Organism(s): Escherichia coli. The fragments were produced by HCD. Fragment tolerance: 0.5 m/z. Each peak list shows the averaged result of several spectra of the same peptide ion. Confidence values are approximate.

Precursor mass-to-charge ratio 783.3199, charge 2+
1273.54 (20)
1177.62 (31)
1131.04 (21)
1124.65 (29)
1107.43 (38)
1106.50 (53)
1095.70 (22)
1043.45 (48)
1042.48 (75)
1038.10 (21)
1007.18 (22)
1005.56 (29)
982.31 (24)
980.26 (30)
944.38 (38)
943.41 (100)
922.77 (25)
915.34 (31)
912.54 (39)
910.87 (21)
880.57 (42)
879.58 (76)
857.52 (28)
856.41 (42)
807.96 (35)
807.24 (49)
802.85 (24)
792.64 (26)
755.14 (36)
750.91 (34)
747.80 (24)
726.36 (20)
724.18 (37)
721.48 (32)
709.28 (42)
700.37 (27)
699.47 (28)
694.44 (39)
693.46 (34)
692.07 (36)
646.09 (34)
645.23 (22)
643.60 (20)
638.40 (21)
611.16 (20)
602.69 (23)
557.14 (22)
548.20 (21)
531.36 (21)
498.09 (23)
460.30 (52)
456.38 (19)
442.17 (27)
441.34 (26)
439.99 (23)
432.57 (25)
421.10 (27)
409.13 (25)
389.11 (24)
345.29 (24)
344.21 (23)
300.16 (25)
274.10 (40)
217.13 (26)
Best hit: DTGDAYSFNWSM[+15.9949]R
Certainty: almost certain
Chemical formula: C67H92N18O24S
Intensity explained: 28%
Backbone bonds with an ion: 8 of 12
Source protein: Pyrimidine/purine nucleotide 5'-monophosphate nucleosidase (ppnN, P0ADR8)
Residues whose order the peaks leave open: D1-T2, N9-W10, S11-R13
Peak assignments:
1273.54 (20) <?>
1177.62 (31) <y9>
1131.04 (21) <?>
1124.65 (29) <?>
1107.43 (38) <y8 isotope>
1106.50 (53) <y8>
1095.70 (22) <?>
1043.45 (48) <?>
1042.48 (75) <?>
1038.10 (21) <?>
1007.18 (22) <?>
1005.56 (29) <?>
982.31 (24) <?>
980.26 (30) <?>
944.38 (38) <y7 isotope>
943.41 (100) <y7>
922.77 (25) <?>
915.34 (31) <?>
912.54 (39) <?>
910.87 (21) <?>
880.57 (42) <?>
879.58 (76) <?>
857.52 (28) <y6 isotope>
856.41 (42) <y6>
807.96 (35) <?>
807.24 (49) <?>
802.85 (24) <?>
792.64 (26) <?>
755.14 (36) <?>
750.91 (34) <?>
747.80 (24) <?>
726.36 (20) <?>
724.18 (37) <?>
721.48 (32) <?>
709.28 (42) <y5>
700.37 (27) <?>
699.47 (28) <?>
694.44 (39) <?>
693.46 (34) <?>
692.07 (36) <?>
646.09 (34) <?>
645.23 (22) <?>
643.60 (20) <?>
638.40 (21) <?>
611.16 (20) <?>
602.69 (23) <?>
557.14 (22) <?>
548.20 (21) <?>
531.36 (21) <?>
498.09 (23) <?>
460.30 (52) <b5>
456.38 (19) <?>
442.17 (27) <b5-H2O>
441.34 (26) <?>
439.99 (23) <?>
432.57 (25) <?>
421.10 (27) <?>
409.13 (25) <y3>
389.11 (24) <b4>
345.29 (24) <?>
344.21 (23) <?>
300.16 (25) <?>
274.10 (40) <b3>
217.13 (26) <b2>